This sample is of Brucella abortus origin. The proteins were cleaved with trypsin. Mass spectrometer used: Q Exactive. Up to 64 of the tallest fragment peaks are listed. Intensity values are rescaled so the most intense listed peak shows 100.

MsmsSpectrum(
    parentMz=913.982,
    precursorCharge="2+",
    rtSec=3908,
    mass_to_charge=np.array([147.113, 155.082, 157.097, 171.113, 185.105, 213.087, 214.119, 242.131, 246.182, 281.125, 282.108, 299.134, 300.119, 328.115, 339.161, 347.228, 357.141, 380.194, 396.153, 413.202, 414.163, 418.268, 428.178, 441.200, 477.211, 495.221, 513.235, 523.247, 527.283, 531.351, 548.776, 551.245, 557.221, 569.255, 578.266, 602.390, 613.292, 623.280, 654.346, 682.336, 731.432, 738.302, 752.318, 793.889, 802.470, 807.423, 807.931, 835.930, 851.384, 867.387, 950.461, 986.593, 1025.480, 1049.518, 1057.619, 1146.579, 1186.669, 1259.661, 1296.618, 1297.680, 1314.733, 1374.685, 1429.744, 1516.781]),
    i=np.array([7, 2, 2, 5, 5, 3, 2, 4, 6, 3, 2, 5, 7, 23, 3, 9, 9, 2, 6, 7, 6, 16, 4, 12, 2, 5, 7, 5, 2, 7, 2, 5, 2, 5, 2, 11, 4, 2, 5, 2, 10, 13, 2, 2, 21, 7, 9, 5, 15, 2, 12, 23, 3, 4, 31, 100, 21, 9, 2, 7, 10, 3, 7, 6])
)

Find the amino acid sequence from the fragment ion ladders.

Precursor m/z 913.982 at 2+ works out to 1825.949 Da neutral mass.

y ions read from the C-terminal end; the starting point is water plus a proton (19.018):
y1 147.113: +128.095 = K
y2 246.182: +99.069 = V
y3 347.228: +101.046 = T
y4 418.268: +71.040 = A
y5 531.351: +113.083 = L/I
y6 602.390: +71.039 = A
y7 731.432: +129.042 = E
y8 802.470: +71.038 = A
y10 986.593: +184.123 = a gap that may be A + L/I (this step gives no order)
y11 1057.619: +71.026 = A
y12 1186.669: +129.050 = E
y13 1314.733: +128.064 = Q
y14 1429.744: +115.011 = D
y15 1516.781: +87.037 = S
Last y ion to MH+: 310.18 = a gap that this step does not resolve

b series, reading in from the N-terminus, initial value a proton (1.007):
b? 157.097: +156.090 = a gap that may be R, or G + V (this step gives no order)
b? 214.119: +57.022 = G
b? 513.235: +299.116 = a gap that this step does not resolve
b? 1025.480: +512.245 = a gap that this step does not resolve

The complement of y 1516.781 lies 97.06 from b 214.119: P

What the steps support is <gap 156.090>GPSDQEA<gap 184.123>AEALATVK; they leave the rest open. L = Leu or Ile.

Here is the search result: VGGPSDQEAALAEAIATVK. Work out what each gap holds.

- VG: calculated 156.090, observed 156.090
- AL: calculated 184.121, observed 184.123
Calculated mass 1825.942 Da; observed 1825.949 Da.

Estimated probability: 99%
Interpreted peaks:
ion	m/z
y1	147.113
int(GP)	155.082
b2	157.097
b3	214.119
y2	246.182
int(PSD-H2O)	282.108
int(GGPS)	299.134
int(PSD)	300.119
y3	347.228
int(GPSD)	357.141
b5-H2O	380.194
y4	418.268
int(PSDQ)	428.178
b6-H2O	495.221
b6	513.235
y5	531.351
int(PSDQE)	557.221
y6	602.390
b7-H2O	623.280
y7	731.432
b8-H2O	752.318
y8	802.470
y16(2+)	807.423
y16(2+) iso1	807.931
y17(2+)	835.930
y10	986.593
b11	1025.480
y11	1057.619
y12	1186.669
b14	1296.618
y13-NH3	1297.680
y13	1314.733
y14	1429.744
y15	1516.781
Probably mixed in: LGAPDDLPVVIC(+57.02)GMAGSR [z=2] - b2 171.113, b6 569.255, y7 738.302, y8 851.384, y9 950.461, y10 1049.518, y11 1146.579, y12 1259.661, y13 1374.685